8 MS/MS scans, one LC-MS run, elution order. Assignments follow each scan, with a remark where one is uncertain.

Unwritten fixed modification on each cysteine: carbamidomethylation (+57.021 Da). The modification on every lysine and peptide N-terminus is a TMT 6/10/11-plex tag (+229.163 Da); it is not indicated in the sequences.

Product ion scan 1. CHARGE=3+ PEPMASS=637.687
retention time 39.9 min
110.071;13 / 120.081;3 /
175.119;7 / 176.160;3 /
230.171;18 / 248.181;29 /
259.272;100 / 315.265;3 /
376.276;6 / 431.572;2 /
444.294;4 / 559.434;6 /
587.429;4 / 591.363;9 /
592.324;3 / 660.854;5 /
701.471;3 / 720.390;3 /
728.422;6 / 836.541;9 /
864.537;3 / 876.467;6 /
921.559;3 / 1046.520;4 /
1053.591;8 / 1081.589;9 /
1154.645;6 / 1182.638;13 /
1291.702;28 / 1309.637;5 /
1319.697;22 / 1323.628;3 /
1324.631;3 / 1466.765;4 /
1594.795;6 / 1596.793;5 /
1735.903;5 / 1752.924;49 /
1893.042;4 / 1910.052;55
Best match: KNYGCTHFIVGR via the M+1 peak
How sure: 99%
Modified residues: only the fixed ones; Calculated monoisotopic mass: 1909.0398 Da; Residues the ladder does not order: I9-G11
Annotated peaks:
110.071	imm H
120.081	imm F
175.119	y1
230.171	cleaved tag
444.294	y4
559.434	a1
587.429	b1
591.363	y5
701.471	b2
728.422	y6
836.541	a3
864.537	b3
921.559	b4
1046.520	y9
1053.591	a5
1081.589	b5
1154.645	a6
1182.638	b6
1291.702	a7
1319.697	b7
1323.628	y11
1324.631	y11+i
1466.765	b8
1910.052	p

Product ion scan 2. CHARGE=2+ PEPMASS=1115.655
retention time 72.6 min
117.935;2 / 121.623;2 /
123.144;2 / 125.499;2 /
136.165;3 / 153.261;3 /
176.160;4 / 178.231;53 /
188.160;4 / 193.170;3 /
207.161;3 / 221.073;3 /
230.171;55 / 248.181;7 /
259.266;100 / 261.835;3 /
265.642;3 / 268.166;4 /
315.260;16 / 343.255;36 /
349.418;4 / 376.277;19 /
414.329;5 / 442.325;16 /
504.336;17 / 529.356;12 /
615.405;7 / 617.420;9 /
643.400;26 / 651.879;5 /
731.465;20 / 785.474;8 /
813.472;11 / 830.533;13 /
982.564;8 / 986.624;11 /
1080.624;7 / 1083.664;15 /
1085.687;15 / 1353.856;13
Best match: IVSNM(ox)SPAVVGVVNIQK via the M+1 peak
How sure: 98%
Modified residues: oxidation on M5; Calculated monoisotopic mass: 2228.2968 Da; Taxon: Bacillus subtilis; Residues the ladder does not order: M5-V9, G11-V12
Annotated peaks:
230.171	cleaved tag
268.166	int. PAV
315.260	a1
343.255	b1
376.277	y1
414.329	a2
442.325	b2
504.336	y2
529.356	b3
615.405	a4
617.420	y3
643.400	b4
731.465	y4
813.472	b6-CH4SO
830.533	y5
986.624	y7
1080.624	b9-CH4SO
1085.687	y8

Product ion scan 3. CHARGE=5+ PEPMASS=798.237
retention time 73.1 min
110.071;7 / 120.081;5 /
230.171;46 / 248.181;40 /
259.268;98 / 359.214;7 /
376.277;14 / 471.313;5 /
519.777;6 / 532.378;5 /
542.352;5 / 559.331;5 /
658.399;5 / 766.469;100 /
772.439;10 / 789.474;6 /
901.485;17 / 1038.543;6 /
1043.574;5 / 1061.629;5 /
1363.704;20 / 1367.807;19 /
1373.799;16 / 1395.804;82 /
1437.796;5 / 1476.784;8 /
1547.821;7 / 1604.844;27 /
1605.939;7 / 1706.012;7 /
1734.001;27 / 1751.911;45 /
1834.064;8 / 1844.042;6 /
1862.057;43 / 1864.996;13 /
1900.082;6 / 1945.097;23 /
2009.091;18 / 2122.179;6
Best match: EISVNEHKPLQQM(ox)LLFGALCNNSNIEKR via the M+1 peak
How sure: 98%
Modified residues: oxidation on M13; Calculated monoisotopic mass: 3985.1486 Da; Taxon: Bacillus subtilis; Residues the ladder does not order: I2-S3, P9-L10, C20-E26, K27-R28
Annotated peaks:
110.071	imm H
120.081	imm F
230.171	cleaved tag
359.214	b1
519.777	b7^2
532.378	y2
559.331	b3
658.399	b4
772.439	b5
901.485	b6
1038.543	b7
1363.704	y9
1367.807	a8
1395.804	b8
1476.784	y10
1547.821	y11
1604.844	y12
1605.939	b10
1706.012	a11
1734.001	b11
1751.911	y13
1834.064	a12
1844.042	b12-H2O
1862.057	b12
1864.996	y14
1945.097	b13-CH4SO
2009.091	b13
2122.179	b14

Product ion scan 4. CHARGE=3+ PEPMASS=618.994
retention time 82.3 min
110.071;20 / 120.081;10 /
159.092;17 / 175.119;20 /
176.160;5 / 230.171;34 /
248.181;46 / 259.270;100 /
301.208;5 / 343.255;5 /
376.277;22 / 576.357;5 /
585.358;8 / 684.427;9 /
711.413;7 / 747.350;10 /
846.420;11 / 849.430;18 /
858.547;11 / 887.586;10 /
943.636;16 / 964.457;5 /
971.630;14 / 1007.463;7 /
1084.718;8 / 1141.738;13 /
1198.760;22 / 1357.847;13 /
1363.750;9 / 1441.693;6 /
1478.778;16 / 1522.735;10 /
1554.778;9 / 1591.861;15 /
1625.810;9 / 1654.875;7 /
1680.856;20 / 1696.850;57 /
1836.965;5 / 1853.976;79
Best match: ALGGGVFPISCIAADR, carrying a sodium ion in place of a proton (+21.982 Da) at an undetermined site
How sure: 40%
Annotated peaks:
120.081	imm F
175.119	y1
230.171	cleaved tag
301.208	b1
585.358	b5
684.427	b6
1007.463	y9-NH3
1441.693	y14
1554.778	y15
1680.856	b15

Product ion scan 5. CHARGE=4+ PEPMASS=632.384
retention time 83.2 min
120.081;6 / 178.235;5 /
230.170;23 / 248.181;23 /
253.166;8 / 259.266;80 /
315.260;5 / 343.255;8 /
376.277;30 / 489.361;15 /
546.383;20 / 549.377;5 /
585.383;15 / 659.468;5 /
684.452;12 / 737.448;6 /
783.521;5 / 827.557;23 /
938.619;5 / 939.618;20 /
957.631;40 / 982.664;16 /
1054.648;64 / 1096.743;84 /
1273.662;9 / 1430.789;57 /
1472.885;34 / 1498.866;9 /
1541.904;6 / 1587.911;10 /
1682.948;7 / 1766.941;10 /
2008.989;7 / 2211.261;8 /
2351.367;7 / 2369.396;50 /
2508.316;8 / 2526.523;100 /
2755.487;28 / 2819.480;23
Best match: LIEVVRN(deam)NFDLRPAGIIK
How sure: 80%
Competing matches: LIEVVRNN(deam)FDLRPAGIIK (confidence 15%)
Same sequence; the site is what is uncertain.
Taxon: Bacillus subtilis
Annotated peaks, assuming the first:
120.081	imm F
230.170	cleaved tag
315.260	a1
343.255	b1
376.277	y1
489.361	y2
585.383	b3
659.468	y4
684.452	b4
783.521	b5
827.557	y6
939.618	b6
1054.648	b7
1096.743	y8
1430.789	b10
1472.885	y11
1587.911	y12
1682.948	b12-NH3
2526.523	p

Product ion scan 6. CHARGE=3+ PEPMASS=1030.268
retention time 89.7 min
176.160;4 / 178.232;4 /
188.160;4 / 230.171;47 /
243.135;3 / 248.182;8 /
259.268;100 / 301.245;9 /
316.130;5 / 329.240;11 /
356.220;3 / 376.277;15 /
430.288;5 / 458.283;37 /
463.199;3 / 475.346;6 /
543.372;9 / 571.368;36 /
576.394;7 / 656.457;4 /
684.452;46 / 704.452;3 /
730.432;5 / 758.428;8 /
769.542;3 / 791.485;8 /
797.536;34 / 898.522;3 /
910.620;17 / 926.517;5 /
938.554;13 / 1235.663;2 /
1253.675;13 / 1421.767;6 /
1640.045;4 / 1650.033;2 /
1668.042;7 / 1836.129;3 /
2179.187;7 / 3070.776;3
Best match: VEIIILPSESKPAPW(diox)FSQTVK
How sure: 90%
Modified residues: dioxidation on W15; Calculated monoisotopic mass: 3087.7829 Da; Taxon: Bacillus subtilis; Residues the ladder does not order: P7-K11, P12-A13, P14-W15
Annotated peaks:
230.171	cleaved tag
243.135	int. EI
301.245	a1
316.130	int. PW(diox)
329.240	b1
356.220	int. EII
376.277	y1
430.288	a2
458.283	b2
463.199	int. PW(diox)F
475.346	y2
543.372	a3
571.368	b3
576.394	y3
656.457	a4
684.452	b4
704.452	y4
758.428	int. PSESK
769.542	a5
791.485	y5
797.536	b5
910.620	b6
938.554	y6
1235.663	y8-H2O
1253.675	y8
1421.767	y10
1640.045	a11
1650.033	b11-H2O
1668.042	b11
1836.129	b13
2179.187	y15

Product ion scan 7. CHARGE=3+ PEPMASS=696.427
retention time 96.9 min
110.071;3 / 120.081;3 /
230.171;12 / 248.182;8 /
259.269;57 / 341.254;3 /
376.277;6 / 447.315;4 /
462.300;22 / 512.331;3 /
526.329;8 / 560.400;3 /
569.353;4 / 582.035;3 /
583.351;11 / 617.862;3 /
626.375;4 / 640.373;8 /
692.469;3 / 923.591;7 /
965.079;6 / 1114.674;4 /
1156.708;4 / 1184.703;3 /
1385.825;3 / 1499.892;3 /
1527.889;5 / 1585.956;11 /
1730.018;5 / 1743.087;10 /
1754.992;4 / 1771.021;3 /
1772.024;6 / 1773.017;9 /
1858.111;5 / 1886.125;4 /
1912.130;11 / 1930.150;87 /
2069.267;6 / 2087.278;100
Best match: DKFSLLLTEIAK and a sodium ion in place of a proton (+21.982 Da), position not fixed by the fragments
How sure: 40%
Competing matches: KM(ox)YKTGDLAK (confidence 10%)
More than one peptide fits the precursor and some of the fragments.
Annotated peaks, assuming the first:
120.081	imm F
230.171	cleaved tag
376.277	y1
447.315	y2
560.400	y3
1385.825	y10
1499.892	a9
1527.889	b9
1743.087	y11
2087.278	p

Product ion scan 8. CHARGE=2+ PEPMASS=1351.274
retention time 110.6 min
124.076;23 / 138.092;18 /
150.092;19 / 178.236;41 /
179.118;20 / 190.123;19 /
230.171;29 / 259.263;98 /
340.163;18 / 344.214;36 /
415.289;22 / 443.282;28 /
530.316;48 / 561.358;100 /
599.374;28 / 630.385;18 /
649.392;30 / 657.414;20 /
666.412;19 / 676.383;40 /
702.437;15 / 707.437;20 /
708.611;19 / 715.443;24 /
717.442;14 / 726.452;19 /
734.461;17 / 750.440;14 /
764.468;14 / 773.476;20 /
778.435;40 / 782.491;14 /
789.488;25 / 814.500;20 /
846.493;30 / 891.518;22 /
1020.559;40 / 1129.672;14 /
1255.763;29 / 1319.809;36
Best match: NVSFTLEPNQIVGLIGLN(deam)GAGK via the M+1 peak
How sure: 70%
Annotated peaks:
230.171	cleaved tag
340.163	int. PNQ
344.214	b1
415.289	a2
443.282	b2
530.316	b3
561.358	y4
676.383	y5
750.440	a5
778.435	b5
846.493	y7
891.518	b6
1020.559	b7
1129.672	y10

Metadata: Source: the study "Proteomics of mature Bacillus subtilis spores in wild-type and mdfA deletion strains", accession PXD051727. Origin (species): Bacillus subtilis PY79. Recorded for this sample: strain: PY79; material: mature spores; extract: high pH reversed-phase peptide fraction; fraction: 7. For digestion, trypsin was used. Acquisition was done on Orbitrap Fusion.